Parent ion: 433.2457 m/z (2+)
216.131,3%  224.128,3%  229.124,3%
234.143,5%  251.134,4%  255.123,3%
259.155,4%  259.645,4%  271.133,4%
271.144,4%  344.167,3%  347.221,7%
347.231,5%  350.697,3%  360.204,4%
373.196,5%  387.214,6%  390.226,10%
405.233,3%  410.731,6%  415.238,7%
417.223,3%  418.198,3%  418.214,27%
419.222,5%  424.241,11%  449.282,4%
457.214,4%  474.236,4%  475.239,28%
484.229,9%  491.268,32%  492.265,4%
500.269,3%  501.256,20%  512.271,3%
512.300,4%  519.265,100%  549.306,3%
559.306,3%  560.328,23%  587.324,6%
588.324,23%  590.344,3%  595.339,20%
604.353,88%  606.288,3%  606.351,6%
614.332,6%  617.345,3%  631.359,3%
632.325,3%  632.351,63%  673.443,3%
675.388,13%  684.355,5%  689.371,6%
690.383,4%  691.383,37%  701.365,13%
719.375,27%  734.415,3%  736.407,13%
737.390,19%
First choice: (cam)-GRFTISK
Chance of being right: 60%
Measured neutral mass: 864.477 Da
Labelled peaks: b4 = 519.265, a5 = 604.353, b5 = 632.351, a6 = 691.383, a4 = 491.268, b6 = 719.375, b3 = 418.214, b4-H2O = 501.256, y5 = 595.339, b6-H2O = 701.365, precursor-H2O(2+) = 424.241, a3 = 390.226, b5-H2O = 614.332, y3 = 347.231, y2 = 234.143, b4-H2O(2+) = 251.134, y2-H2O = 216.131, y6-NH3 = 734.415

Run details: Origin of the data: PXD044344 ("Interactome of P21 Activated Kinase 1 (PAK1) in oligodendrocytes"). The sample under study is from Rattus norvegicus. Sample details: material: primary oligodendrocyte culture cells; treatment: anti-PAK1 immunoprecipitation; time: 4 days in vitro; extract: PAK1 immunoprecipitate, in-gel trypsin digest. The protease here was trypsin. The instrument used was timsTOF Pro.